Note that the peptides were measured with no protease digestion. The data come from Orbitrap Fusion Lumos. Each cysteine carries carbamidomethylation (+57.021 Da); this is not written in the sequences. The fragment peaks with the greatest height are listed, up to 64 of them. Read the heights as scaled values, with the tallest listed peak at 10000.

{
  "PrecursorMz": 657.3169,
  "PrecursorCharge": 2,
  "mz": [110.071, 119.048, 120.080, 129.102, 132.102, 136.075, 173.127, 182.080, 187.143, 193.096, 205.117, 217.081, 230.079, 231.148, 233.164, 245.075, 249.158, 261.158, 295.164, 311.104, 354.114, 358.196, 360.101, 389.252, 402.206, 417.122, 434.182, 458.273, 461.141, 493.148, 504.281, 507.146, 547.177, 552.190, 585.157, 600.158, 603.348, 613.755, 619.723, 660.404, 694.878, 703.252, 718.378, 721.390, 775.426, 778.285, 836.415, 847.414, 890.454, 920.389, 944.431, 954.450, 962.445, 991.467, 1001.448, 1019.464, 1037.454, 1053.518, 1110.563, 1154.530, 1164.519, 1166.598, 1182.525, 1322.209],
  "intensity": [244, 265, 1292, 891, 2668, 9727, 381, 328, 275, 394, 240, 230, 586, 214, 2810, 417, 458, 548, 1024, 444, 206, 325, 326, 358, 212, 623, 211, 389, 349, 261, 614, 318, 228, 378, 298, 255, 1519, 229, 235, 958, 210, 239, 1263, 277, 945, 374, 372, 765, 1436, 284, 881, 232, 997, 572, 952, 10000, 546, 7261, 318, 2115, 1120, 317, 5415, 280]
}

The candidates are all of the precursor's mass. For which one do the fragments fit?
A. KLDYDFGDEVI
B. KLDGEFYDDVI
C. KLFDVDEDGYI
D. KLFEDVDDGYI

Result: C, KLFDVDEDGYI.

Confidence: very high
Fragment matches: 132.10 -> y1+; 295.16 -> y2+; 389.25 -> b3+; 504.28 -> b4+; 603.35 -> b5+; 718.38 -> b6+; 847.41 -> b7+; 962.45 -> b8+; 1019.46 -> b9+; 1182.53 -> b10+; 944.43 -> b8-H2O+; 1001.45 -> b9-H2O+; 1164.52 -> b10-H2O+; 991.47 -> a9+; 1154.53 -> a10+; 217.08 -> internal DE-CO; 233.16 -> internal LF-CO; 245.08 -> internal DE; 261.16 -> internal LF; 360.10 -> internal DED; 417.12 -> internal DEDG; 120.08 -> imm(F); 136.08 -> imm(Y)